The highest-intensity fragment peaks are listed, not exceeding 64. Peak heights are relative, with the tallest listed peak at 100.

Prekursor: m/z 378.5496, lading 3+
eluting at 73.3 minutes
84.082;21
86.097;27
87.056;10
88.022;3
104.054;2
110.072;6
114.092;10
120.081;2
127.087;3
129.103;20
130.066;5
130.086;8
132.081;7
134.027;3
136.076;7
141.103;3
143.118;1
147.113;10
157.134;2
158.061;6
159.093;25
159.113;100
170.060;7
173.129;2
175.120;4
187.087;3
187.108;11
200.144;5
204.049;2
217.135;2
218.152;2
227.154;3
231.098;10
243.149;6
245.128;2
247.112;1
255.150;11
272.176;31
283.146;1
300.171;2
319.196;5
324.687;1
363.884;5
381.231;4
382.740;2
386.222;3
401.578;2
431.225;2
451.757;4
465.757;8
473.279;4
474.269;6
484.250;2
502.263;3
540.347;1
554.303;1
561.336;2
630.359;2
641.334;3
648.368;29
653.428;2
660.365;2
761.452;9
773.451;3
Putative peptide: SVWISNKTAK
Chance of being right: 99%
Share of listed intensity explained: 68% | Bonds covered: 7 of 9 | Protein's organism: Homo sapiens | Measured neutral mass: 1132.627 Da
Annotated peaks:
y1	147.113
y2	218.152
y3	319.196
y5	561.336
y6	648.368
y6(2+)	324.687
y7	761.452
y7(2+)	381.231
y8(2+)	474.269
b2	187.108
y1-18	129.103
y1-17	130.086
y6-18	630.359
y8-17(2+)	465.757
a2	159.113
int. WI-28	272.176
int. WI	300.171
int. SNKT	431.225
K-17 immonium	84.082
L/I immonium	86.097
N immonium	87.056
W immonium	159.093

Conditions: Organism: Homo sapiens. Experimental condition: material: glioblastoma cell line cells. Spectra were acquired by HCD fragmentation.